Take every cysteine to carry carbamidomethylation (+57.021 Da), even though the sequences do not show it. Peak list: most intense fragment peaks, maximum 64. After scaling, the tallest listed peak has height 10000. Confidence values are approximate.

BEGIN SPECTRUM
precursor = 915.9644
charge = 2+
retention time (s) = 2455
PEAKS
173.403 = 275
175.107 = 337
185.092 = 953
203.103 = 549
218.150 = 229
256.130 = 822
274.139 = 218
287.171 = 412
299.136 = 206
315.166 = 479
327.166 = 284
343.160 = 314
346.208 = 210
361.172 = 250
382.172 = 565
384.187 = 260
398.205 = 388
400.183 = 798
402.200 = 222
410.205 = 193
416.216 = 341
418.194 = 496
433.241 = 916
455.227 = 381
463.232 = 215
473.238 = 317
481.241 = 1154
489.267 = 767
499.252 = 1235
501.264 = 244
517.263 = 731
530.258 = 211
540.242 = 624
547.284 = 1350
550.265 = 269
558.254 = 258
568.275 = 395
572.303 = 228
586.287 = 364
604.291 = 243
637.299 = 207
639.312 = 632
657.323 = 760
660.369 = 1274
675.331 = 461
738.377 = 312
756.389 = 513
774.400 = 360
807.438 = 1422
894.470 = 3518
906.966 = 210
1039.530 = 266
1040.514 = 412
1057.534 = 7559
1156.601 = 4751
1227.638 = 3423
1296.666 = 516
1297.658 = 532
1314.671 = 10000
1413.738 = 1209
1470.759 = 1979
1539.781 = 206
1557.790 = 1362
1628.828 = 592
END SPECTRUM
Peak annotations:
1314.671: y12
1057.534: y9
1156.601: y10
894.470: y8
1227.638: y11
1470.759: y14
807.438: y7
1557.790: y15
547.284: y5
660.369: y6
499.252: b6-H2O
1413.738: y13
185.092: b2-H2O
433.241: y4
256.130: b3-H2O
400.183: b5-H2O
489.267: a6
657.323: b8-H2O
517.263: b6
1628.828: y16
203.103: b2
1297.658: y12-H2O 13C
1296.666: y12-H2O
756.389: b9-H2O
418.194: b5
315.166: LNS internal
675.331: b8
1040.514: y9-NH3
586.287: b7-H2O
774.400: b9
416.216: y4-NH3
175.107: a2
343.160: b4-H2O
1039.530: y9-H2O
361.172: b4
604.291: b7
218.150: y2
274.139: b3
530.258: y5-NH3
346.208: y3
906.966: precursor-H2O++
1539.781: y15-H2O
First choice: TTASGVSAVYSFLNSQAK
ID confidence: secure
Elemental formula: C80H127N21O28 | Share of listed intensity explained: 87% | Cleavages seen: 15 of 17 | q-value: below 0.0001 | From protein: Bacterial extracellular solute-binding protein (FEAC_09250, A0A0D8FVB3) | Location: 217-234 | Organism: Ferrimicrobium acidiphilum | Peptide ends: one end was not made by the enzyme | Stretches of unproven order: A17-K18

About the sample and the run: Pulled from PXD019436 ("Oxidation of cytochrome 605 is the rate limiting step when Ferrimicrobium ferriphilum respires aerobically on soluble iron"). The sample was obtained from Ferrimicrobium acidiphilum DSM 19497. Recorded for this sample: strain: DSM 19497; material: cells. Enzymatic digestion was performed using trypsin. Measured on Orbitrap Fusion (HCD).